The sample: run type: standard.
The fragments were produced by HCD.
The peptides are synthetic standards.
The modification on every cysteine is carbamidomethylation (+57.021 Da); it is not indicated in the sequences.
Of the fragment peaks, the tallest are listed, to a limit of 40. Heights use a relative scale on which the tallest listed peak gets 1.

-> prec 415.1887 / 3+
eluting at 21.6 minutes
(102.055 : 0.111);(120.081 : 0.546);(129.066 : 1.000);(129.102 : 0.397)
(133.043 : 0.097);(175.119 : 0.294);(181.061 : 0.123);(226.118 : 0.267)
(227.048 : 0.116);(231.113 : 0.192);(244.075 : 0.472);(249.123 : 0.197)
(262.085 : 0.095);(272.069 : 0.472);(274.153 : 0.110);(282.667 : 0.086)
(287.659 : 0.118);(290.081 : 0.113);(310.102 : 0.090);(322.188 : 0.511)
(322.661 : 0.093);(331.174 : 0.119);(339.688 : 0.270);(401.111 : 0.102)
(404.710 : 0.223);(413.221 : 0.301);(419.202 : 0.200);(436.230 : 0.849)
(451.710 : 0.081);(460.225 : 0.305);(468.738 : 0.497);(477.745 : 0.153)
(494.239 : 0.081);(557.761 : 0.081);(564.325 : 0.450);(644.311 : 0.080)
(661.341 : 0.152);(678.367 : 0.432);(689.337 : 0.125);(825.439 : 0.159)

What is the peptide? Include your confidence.
ECEFNKNFR
Chance of being right: 0.99

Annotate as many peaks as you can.
175.119 [y1]; 322.188 [y2]; 436.230 [y3]; 564.325 [y4]; 282.667 [y4 2+]; 678.367 [y5]; 339.688 [y5 2+]; 825.439 [y6]; 413.221 [y6 2+]; 477.745 [y7 2+]; 557.761 [y8 2+]; 290.081 [b2]; 419.202 [y3-NH3]; 274.153 [y4-NH3 2+]; 661.341 [y5-NH3]; 331.174 [y5-NH3 2+]; 404.710 [y6-NH3 2+]; 468.738 [y7-H2O 2+]; 272.069 [b2-H2O]; 401.111 [b3-H2O]; 102.055 [a1]; 262.085 [a2]; 120.081 [immonium F]; 133.043 [immonium C(cam)]

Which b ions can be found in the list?
b2.

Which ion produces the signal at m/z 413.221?
The signal at m/z 413.221 is annotated y6 2+: the last 6 residues (FNKNFR), charge 2+.

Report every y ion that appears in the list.
y1, y2, y3, y4, y5, y6, y7 and y8.